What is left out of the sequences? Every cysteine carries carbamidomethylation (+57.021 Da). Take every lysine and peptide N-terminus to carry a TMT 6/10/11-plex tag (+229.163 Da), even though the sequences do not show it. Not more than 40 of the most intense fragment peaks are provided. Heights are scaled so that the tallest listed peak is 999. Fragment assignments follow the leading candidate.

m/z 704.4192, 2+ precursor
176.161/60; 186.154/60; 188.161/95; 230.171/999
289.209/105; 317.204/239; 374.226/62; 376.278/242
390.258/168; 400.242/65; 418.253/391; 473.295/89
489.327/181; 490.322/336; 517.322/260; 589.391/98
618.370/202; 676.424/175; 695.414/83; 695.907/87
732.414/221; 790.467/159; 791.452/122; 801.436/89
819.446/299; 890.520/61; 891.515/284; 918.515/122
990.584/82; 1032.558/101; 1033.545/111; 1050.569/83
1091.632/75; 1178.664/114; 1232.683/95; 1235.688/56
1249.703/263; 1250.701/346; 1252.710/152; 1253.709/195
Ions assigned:
- y1, 376.278
- y2, 490.322
- y3, 589.391
- y4, 676.424
- y5, 790.467
- y6, 891.515
- y7, 990.584
- y8, 1091.632
- b1, 317.204
- b2, 418.253
- b3, 517.322
- b4, 618.370
- b5, 732.414
- b6, 819.446
- b7, 918.515
- b8, 1032.558
- y2-NH3, 473.295
- b2-H2O, 400.242
- b6-H2O, 801.436
- a1, 289.209
- a2, 390.258
- a3, 489.327
- a6, 791.452
- a7, 890.520
- precursor-H2O++, 695.414
- precursor-NH3++, 695.907
- tag ion, 230.171
Best hit: STVTNSVNK
Chance of being right: 0.99
Runners-up: n/a
Mods: only the fixed ones
Chemical formula: C54[13C]8H108N14[15N]2O20
Precursor mass error: +7.4 ppm
From protein: Transcriptional regulator, MarR family (Dhaf_1747, B8FPX9)

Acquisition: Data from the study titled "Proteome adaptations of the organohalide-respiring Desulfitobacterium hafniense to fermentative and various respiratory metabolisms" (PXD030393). Species: Desulfitobacterium hafniense DCB-2. The sample: strain: DCB-2; material: cells; extract: OFF-Gel peptide fraction; fraction: 12. Proteolysis: trypsin. Spectra were recorded on Orbitrap Fusion Lumos using HCD fragmentation.